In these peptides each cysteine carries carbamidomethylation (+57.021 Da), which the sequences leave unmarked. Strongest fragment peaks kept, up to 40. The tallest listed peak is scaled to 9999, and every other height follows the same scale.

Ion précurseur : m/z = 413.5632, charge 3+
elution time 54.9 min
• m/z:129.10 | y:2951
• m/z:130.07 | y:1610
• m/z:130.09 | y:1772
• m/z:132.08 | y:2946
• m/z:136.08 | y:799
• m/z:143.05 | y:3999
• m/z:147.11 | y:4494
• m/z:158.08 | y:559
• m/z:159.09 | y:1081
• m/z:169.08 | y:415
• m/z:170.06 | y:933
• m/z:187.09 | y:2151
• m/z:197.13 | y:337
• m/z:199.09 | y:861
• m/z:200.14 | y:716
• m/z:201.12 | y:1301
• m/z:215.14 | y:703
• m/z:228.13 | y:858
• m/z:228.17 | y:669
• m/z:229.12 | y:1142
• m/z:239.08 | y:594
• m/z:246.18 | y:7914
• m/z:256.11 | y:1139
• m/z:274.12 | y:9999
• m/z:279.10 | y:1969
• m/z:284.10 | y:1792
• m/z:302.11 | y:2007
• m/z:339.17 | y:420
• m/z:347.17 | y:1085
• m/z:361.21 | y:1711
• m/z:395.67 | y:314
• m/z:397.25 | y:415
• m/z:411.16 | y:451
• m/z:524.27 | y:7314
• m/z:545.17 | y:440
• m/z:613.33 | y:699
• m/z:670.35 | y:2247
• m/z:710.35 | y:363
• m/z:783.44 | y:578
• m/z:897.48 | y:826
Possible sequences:
  VEINIGSEHIK	0.99
Mods: none; Calculated mass: 1237.6667 Da; Mass error: +0.9 ppm; Species: Trichoplusia ni; Order not shown by the fragments: V1-E2, S7-E8, H9-I10
Annotated peaks:
• m/z:129.10 | y:2951 | ann:y1-H2O
• m/z:130.07 | y:1610 | ann:?
• m/z:130.09 | y:1772 | ann:y1-NH3
• m/z:132.08 | y:2946 | ann:?
• m/z:136.08 | y:799 | ann:?
• m/z:143.05 | y:3999 | ann:?
• m/z:147.11 | y:4494 | ann:y1
• m/z:158.08 | y:559 | ann:?
• m/z:159.09 | y:1081 | ann:?
• m/z:169.08 | y:415 | ann:?
• m/z:170.06 | y:933 | ann:?
• m/z:187.09 | y:2151 | ann:?
• m/z:197.13 | y:337 | ann:?
• m/z:199.09 | y:861 | ann:?
• m/z:200.14 | y:716 | ann:?
• m/z:201.12 | y:1301 | ann:a2
• m/z:215.14 | y:703 | ann:?
• m/z:228.13 | y:858 | ann:?
• m/z:228.17 | y:669 | ann:?
• m/z:229.12 | y:1142 | ann:b2
• m/z:239.08 | y:594 | ann:?
• m/z:246.18 | y:7914 | ann:?
• m/z:256.11 | y:1139 | ann:?
• m/z:274.12 | y:9999 | ann:?
• m/z:279.10 | y:1969 | ann:?
• m/z:284.10 | y:1792 | ann:?
• m/z:302.11 | y:2007 | ann:?
• m/z:339.17 | y:420 | ann:?
• m/z:347.17 | y:1085 | ann:?
• m/z:361.21 | y:1711 | ann:?
• m/z:395.67 | y:314 | ann:?
• m/z:397.25 | y:415 | ann:y3
• m/z:411.16 | y:451 | ann:?
• m/z:524.27 | y:7314 | ann:?
• m/z:545.17 | y:440 | ann:?
• m/z:613.33 | y:699 | ann:y5
• m/z:670.35 | y:2247 | ann:y6
• m/z:710.35 | y:363 | ann:?
• m/z:783.44 | y:578 | ann:y7
• m/z:897.48 | y:826 | ann:y8

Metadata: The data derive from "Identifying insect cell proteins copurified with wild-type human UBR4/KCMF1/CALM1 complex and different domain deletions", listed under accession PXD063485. Organism(s): Trichoplusia ni. Experimental condition: strain: High Five cells; material: purified recombinant human UBR4/KCMF1/CALM1 complex with copurified insect proteins; extract: HisTrap affinity and size-exclusion purification. Proteolysis: trypsin. Fragmentation: HCD; instrument: Orbitrap Exploris 480.